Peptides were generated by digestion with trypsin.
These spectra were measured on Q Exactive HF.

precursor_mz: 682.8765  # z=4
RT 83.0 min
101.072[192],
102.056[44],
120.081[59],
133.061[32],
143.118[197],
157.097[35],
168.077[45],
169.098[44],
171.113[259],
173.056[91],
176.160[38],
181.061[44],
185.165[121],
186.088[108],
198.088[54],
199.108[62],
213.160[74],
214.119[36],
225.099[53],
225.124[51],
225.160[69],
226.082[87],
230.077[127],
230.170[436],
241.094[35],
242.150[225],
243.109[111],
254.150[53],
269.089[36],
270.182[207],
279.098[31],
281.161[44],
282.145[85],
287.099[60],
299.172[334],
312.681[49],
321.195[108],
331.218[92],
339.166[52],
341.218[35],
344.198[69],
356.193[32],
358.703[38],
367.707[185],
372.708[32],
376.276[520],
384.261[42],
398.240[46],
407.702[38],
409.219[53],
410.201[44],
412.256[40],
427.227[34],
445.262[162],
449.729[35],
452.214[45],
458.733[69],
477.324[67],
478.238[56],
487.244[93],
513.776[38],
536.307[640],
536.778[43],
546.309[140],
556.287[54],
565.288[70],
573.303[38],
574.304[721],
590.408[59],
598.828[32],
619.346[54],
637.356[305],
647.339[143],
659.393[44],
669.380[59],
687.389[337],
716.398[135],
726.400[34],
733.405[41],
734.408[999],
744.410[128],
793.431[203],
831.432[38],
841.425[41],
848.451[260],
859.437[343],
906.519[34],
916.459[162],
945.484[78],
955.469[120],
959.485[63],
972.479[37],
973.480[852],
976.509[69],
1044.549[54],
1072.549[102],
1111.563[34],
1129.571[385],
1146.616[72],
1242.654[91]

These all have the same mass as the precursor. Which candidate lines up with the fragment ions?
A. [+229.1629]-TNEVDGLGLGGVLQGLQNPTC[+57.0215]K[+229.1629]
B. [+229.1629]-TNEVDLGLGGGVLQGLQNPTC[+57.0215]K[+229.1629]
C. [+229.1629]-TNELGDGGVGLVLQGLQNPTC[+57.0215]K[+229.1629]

C

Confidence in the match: near certain, 99%
Matched peaks:
immonium Q	101.072
immonium E	102.056
LG-CO internal	143.118
GV internal	157.097
LG internal	171.113
GD internal	173.056
LV-CO internal	185.165
QG internal	186.088
PT internal	199.108
LV internal	213.160
GGV internal	214.119
GDG internal	230.077
whole tag	230.170
LQ internal	242.150
QN internal	243.109
VGL internal	270.182
GDGG internal	287.099
LQG internal	299.172
b1	331.218
VLQ internal	341.218
LQN internal	356.193
y4-H2O^2	358.703
y4^2	367.707
y1	376.276
VLQG internal	398.240
LQGL internal	412.256
QGLQ internal	427.227
b2	445.262
y2	536.307
a3	546.309
b3	574.304
y3-H2O	619.346
y3	637.356
a4	659.393
b4-H2O	669.380
b4	687.389
y4-H2O	716.398
b5-H2O	726.400
y4	734.408
b5	744.410
y5-NH3	831.432
b6-H2O	841.425
y5	848.451
b6	859.437
b7	916.459
a8	945.484
b8-H2O	955.469
y6-NH3	959.485
b8	973.480
y6	976.509
a9	1044.549
b9	1072.549
b10-H2O	1111.563
b10	1129.571
y8	1146.616
b11	1242.654